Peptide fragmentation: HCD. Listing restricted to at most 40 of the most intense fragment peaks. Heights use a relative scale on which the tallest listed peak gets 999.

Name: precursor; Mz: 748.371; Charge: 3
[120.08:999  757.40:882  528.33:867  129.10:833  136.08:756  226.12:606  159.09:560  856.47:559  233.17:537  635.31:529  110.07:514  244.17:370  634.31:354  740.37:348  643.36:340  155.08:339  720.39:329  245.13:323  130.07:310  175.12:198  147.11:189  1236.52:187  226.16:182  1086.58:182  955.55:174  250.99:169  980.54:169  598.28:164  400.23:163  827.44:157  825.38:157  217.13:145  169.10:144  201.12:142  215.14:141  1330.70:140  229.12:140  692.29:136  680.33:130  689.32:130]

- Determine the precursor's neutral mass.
  The calculation (m/z − 1.00728) × 3 returns 2242.091 Da.

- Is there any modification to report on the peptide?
  No.

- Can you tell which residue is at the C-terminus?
  The residue is lysine (K).

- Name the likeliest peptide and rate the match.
  QSDMKHWPFMVVNDAGRPK
How sure: 0.99

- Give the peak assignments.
  imm(H) at 110.07, imm(F) at 120.08, y1-H2O at 129.10, y1 at 147.11, imm(W) at 159.09, int. PF-CO at 217.13, y2-H2O at 226.16, y2 at 244.17, int. PF at 245.13, y5 at 528.33, y6 at 643.36, y7-NH3 at 740.37, y7 at 757.40, y14²⁺ at 827.44, y8 at 856.47, y9 at 955.55, y10 at 1086.58, y12 at 1330.70

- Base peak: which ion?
  The peak at m/z 120.08 is assigned to imm(F), which represents the immonium ion of phenylalanine.

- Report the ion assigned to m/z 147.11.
  The ion y1 gives the peak at m/z 147.11; it corresponds to the last residue (K), charge 1+.

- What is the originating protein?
  Heat shock cognate 71 kDa protein (HSPA8, P11142), residues 84 to 102.